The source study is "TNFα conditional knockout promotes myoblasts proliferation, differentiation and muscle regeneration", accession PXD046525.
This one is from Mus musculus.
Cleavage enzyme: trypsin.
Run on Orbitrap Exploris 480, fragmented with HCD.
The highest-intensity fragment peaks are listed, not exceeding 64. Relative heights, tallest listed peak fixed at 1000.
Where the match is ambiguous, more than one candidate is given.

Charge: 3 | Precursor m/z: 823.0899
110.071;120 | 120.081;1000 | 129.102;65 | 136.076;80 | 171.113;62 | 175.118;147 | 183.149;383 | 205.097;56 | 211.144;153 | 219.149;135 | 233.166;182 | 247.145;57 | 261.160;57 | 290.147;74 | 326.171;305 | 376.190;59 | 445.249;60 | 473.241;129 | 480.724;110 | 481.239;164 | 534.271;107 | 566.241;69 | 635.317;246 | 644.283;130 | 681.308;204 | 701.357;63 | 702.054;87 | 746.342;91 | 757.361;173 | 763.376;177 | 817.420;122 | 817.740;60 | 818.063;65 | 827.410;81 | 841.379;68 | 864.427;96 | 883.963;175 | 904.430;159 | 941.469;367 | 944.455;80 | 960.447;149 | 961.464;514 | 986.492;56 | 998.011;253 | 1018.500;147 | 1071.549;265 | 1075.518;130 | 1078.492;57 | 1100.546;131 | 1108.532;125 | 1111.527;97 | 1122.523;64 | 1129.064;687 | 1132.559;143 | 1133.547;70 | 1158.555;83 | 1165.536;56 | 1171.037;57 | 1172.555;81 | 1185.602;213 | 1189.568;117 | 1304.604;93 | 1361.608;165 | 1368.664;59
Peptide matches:
  PLDFLDLERPLPTPQSEEQSR (prob. 0.99)
Error: +3.6 ppm | Backbone bonds with an ion: 11 of 20 | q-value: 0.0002 | Order not shown by the fragments: E8-R9, P10-L11, P12-T13, P14-S20
Fragment ions:
120.081	imm F
175.118	y1
183.149	a2
211.144	b2
233.166	int FL-CO
261.160	int FL
326.171	b3
376.190	int LDF
445.249	a4
473.241	b4
480.724	y8^2
701.357	b6
817.420	prec-NH3^3
827.410	y14^2
883.963	y15^2
941.469	y16^2
960.447	y8
998.011	y17^2
1071.549	y18^2
1129.064	y19^2
1158.555	y10
1185.602	y20^2
1368.664	y12